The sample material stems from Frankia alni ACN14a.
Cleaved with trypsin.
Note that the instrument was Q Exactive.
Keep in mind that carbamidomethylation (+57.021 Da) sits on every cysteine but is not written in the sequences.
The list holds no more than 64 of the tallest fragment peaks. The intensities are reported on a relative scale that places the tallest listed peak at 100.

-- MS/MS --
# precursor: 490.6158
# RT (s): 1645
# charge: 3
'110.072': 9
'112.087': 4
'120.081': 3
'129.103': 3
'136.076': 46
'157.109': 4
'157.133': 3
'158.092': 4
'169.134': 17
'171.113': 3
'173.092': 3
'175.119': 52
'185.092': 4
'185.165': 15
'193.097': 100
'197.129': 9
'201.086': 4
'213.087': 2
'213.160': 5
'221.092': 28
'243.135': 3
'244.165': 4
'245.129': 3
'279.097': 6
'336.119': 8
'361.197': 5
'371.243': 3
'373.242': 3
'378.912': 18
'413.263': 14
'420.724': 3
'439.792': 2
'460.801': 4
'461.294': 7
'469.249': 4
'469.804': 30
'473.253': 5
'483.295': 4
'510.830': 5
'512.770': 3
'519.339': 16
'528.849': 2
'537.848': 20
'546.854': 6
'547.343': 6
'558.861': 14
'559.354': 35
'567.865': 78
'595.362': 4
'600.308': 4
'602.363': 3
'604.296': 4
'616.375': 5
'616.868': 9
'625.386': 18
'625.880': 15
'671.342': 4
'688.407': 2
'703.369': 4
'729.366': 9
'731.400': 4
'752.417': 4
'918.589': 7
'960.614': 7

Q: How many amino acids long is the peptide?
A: It has 13 residues.

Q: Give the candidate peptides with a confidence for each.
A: GYDPVLGARPLRR - secure, 99%

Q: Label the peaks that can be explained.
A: 193.097 a2 | 567.865 y10++ | 175.119 y1 | 136.076 immonium Y | 559.354 y10-NH3++ | 469.804 y8++ | 221.092 b2 | 378.912 y10+++ | 169.134 internal PV-CO | 519.339 y9++ | 185.165 internal VL-CO | 413.263 y7++ | 197.129 internal PV | 616.868 y11-NH3++ | 336.119 b3 | 461.294 y8-NH3++ | 279.097 internal YD | 616.375 y11-H2O++ | 213.160 internal VL | 510.830 y9-NH3++ | 157.109 y1-H2O | 112.087 immonium R-NH3 | 158.092 y1-NH3 | 185.092 internal DP-CO | 171.113 internal LG | 213.087 internal DP